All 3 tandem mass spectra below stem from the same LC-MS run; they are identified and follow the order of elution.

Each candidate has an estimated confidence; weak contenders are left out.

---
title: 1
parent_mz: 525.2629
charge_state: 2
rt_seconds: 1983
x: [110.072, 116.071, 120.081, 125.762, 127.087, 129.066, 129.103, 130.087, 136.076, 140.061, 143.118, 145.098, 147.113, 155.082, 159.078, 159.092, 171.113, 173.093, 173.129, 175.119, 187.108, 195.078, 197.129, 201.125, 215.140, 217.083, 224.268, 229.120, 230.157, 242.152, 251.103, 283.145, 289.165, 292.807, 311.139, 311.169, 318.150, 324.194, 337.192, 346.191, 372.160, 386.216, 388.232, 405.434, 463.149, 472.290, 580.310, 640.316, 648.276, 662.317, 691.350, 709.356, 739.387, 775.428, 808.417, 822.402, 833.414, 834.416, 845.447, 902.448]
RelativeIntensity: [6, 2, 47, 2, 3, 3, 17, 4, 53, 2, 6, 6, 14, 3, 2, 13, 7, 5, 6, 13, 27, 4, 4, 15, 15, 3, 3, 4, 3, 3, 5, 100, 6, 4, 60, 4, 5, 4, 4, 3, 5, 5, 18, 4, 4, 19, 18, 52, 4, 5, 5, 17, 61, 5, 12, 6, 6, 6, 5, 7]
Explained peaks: 175.119: y1, 289.165: y2, 388.232: y3, 640.316: y5, 739.387: y6, 902.448: y7, 311.139: b2, 283.145: a2, 110.072: H immonium, 120.081: F immonium, 136.076: Y immonium
Peptide candidates:
1) FYVDHVNR	confident, 99%
Molecular formula: C48H68N14O13 | Mass error: +2.1 ppm | Bond coverage: 6 of 7

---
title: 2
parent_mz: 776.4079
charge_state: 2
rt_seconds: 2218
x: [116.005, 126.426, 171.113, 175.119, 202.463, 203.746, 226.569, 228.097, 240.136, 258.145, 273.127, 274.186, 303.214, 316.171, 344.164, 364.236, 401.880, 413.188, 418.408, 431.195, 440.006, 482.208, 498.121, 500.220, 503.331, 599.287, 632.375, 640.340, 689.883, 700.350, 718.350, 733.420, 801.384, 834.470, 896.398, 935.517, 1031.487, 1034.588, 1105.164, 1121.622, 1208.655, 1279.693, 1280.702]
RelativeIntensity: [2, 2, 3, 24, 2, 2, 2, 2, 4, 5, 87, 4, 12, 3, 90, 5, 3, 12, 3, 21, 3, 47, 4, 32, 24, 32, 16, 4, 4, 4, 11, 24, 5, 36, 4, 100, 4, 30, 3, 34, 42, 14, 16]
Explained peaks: 175.119: y1, 303.214: y2, 503.331: y4, 632.375: y5, 733.420: y6, 834.470: y7, 935.517: y8, 1034.588: y9, 1121.622: y10, 1208.655: y11, 1279.693: y12, 640.340: y12^2, 689.883: y13^2, 273.127: b2, 344.164: b3, 431.195: b4, 718.350: b7, 413.188: b4-H2O, 500.220: b5-H2O, 599.287: b6-H2O, 801.384: b8-H2O, 316.171: a3, 171.113: internal VA, 240.136: internal VAS-H2O, 258.145: internal VAS, 1280.702: y12 isotope
Peptide candidates:
1) (ac)-MVASSVTTTESIKR	confident, 99%
Molecular formula: C64H114N18O24S | Mass error: +2.5 ppm | Bond coverage: 12 of 13 | Protein match: Protein ENTREP3 (ENTREP3, P81408)

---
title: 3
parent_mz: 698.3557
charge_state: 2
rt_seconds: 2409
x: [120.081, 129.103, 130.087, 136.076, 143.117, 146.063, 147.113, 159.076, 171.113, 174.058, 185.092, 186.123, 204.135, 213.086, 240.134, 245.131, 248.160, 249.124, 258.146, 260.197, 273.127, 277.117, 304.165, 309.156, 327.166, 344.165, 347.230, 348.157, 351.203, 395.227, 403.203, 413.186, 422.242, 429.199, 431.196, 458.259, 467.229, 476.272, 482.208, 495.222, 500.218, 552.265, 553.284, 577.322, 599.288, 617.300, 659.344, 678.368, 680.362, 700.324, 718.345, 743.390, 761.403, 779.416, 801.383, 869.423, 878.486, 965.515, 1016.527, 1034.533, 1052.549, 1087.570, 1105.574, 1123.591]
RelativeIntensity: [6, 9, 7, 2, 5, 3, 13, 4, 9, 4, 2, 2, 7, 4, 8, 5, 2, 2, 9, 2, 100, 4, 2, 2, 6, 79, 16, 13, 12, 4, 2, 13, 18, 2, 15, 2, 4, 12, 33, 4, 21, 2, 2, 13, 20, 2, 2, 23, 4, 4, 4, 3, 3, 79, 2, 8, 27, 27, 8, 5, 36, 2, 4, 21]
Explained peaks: 147.113: y1, 260.197: y2, 347.230: y3, 476.272: y4, 577.322: y5, 678.368: y6, 779.416: y7, 878.486: y8, 965.515: y9, 1052.549: y10, 1123.591: y11, 174.058: b1, 273.127: b2, 344.165: b3, 431.196: b4, 617.300: b6, 718.345: b7, 129.103: y1-H2O, 130.087: y1-NH3, 458.259: y4-H2O, 761.403: y7-H2O, 1034.533: y10-H2O, 1105.574: y11-H2O, 413.186: b4-H2O, 500.218: b5-H2O, 599.288: b6-H2O, 801.383: b8-H2O, 146.063: a1, 245.131: a2, 403.203: a4, 143.117: internal VA-CO, 159.076: internal AS, 171.113: internal VA, 240.134: internal VAS-H2O, 258.146: internal VAS
Peptide candidates:
1) (ac)-MVASSVTTTESIK	confident, 99%
Molecular formula: C58H102N14O23S | Mass error: +0.4 ppm | Bond coverage: 12 of 12 | Protein match: Protein ENTREP3 (ENTREP3, P81408)

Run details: The sample is from Homo sapiens. Ions fragmented via HCD.